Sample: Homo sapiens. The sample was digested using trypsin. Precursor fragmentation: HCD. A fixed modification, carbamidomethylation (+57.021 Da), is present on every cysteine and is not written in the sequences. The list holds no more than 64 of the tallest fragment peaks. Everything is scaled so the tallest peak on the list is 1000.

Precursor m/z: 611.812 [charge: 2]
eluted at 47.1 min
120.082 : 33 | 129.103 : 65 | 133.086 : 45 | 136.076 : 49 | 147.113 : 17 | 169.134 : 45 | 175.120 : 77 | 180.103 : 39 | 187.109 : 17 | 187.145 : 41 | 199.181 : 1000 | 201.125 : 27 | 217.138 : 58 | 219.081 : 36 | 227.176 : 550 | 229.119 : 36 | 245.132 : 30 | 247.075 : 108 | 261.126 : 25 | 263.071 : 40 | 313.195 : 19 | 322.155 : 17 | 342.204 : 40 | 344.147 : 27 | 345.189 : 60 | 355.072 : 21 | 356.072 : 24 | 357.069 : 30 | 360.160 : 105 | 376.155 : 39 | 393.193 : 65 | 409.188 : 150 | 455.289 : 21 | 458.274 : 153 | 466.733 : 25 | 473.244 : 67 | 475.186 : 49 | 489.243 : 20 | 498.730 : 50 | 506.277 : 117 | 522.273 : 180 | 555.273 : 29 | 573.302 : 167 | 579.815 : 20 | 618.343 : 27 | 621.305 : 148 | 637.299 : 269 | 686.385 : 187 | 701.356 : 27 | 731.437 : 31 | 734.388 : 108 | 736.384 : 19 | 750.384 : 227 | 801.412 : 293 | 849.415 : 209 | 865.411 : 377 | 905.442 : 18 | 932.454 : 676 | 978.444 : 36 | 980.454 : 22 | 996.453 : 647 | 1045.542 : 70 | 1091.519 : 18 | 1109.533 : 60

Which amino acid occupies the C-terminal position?
Arginine, R.

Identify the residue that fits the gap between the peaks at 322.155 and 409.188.
Delta = 87.033; match: serine (S) (residue mass 87.032).

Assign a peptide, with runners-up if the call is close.
LLMDLDISM(ox)R
Reliability: secure
Other possibilities: -

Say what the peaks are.
- 199.18: a2
- 932.45: y8-CH4SO
- 996.45: y8
- 227.18: b2
- 865.41: y7
- 801.41: y7-CH4SO
- 637.30: y5
- 750.38: y6
- 686.39: y6-CH4SO
- 522.27: y4
- 573.30: y5-CH4SO
- 458.27: y4-CH4SO
- 409.19: y3
- 247.08: internal-MD
- 360.16: internal-LMD
- 175.12: y1
- 1045.54: y9-CH4SO
- 473.24: b4
- 1109.53: y9
- 345.19: y3-CH4SO
- 217.14: internal-LM-CO
- 498.73: y8(2+)
- 475.19: internal-MDLD
- 342.20: internal-LDI
- 978.44: y8-H2O
- 219.08: internal-MD-CO
- 229.12: internal-DL
- 245.13: internal-LM
- 555.27: y9(2+)
- 701.36: b6
- 344.15: internal-DLD
- 201.13: internal-IS
- 466.73: y8-CH4SO(2+)
- 579.82: precursor-CH4SO(2+)
- 1091.52: y9-H2O
- 322.16: y2